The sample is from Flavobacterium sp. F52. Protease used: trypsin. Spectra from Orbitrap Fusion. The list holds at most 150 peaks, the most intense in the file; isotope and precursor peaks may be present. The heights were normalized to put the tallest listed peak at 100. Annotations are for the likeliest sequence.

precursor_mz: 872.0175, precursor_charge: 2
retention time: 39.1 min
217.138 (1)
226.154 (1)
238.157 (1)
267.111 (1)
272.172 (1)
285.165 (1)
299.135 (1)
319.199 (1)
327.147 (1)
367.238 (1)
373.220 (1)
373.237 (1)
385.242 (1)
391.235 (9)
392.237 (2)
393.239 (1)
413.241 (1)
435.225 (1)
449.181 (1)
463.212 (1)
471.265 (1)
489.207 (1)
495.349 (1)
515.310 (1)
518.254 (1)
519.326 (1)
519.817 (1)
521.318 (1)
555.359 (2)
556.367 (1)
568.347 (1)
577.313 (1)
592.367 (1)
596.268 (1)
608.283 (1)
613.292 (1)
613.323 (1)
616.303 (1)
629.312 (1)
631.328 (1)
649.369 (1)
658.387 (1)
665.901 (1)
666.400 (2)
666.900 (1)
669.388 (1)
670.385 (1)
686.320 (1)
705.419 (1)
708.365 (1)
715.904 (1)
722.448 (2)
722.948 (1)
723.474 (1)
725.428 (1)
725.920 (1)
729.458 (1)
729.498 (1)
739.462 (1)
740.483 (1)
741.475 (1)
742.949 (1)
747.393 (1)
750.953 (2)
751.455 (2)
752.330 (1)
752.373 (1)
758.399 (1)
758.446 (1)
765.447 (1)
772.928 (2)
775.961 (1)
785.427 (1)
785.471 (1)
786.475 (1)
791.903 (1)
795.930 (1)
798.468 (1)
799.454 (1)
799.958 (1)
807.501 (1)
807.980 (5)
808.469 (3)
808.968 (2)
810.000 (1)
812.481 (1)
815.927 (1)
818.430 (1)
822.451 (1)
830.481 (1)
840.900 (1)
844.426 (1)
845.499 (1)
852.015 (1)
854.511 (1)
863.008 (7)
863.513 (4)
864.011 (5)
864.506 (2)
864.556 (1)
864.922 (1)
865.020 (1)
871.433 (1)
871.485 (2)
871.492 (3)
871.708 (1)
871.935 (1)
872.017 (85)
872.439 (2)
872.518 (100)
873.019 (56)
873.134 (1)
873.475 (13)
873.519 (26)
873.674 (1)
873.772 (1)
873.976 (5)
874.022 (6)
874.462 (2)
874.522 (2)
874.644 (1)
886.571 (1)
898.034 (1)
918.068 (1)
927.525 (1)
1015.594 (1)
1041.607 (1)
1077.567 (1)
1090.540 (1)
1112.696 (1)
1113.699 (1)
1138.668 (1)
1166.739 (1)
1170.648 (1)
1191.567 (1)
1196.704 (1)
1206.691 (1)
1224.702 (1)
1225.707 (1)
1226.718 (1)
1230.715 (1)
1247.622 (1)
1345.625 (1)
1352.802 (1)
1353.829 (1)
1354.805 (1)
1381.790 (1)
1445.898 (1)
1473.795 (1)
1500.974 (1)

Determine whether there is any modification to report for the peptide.
No, there is none to report.

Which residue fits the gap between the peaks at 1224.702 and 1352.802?
The gap is 128.100, which matches lysine (K), residue mass 128.095.

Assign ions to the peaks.
391.235 = y3+; 519.326 = y4+; 729.458 = y6+; 1112.696 = y9+; 592.367 = y10++; 665.901 = y11++; 722.448 = y12++; 750.953 = y13++; 807.501 = y14++; 413.241 = b4+; 1224.702 = b11+; 1352.802 = b12+; 725.428 = b13++; 373.220 = y3-H2O+; 613.323 = b6-H2O+; 1206.691 = b11-H2O+; 385.242 = a4+; 1196.704 = a11+; 863.008 = precursor-H2O++; 872.017 = precursor++; 392.237 = y3+ isotope; 393.239 = y3+ 2nd isotope; 666.400 = y11++ isotope; 666.900 = y11++ 2nd isotope; 722.948 = y12++ isotope; 751.455 = y13++ isotope; 863.513 = precursor-H2O++ isotope; 864.011 = precursor-H2O++ 2nd isotope; 864.506 = precursor-H2O++ 3rd isotope; 872.518 = precursor++ isotope; 873.019 = precursor++ 2nd isotope; 873.519 = precursor++ 3rd isotope; 1225.707 = b11+ isotope; 1226.718 = b11+ 2nd isotope

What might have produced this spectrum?
#1 ELGLFANIRPIKPFK (confidence 0.99)

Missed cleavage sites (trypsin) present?
The peptide contains none.

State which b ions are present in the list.
b4, b11, b12 and b13.

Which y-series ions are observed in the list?
y3, y4, y6, y9, y10, y11, y12, y13 and y14.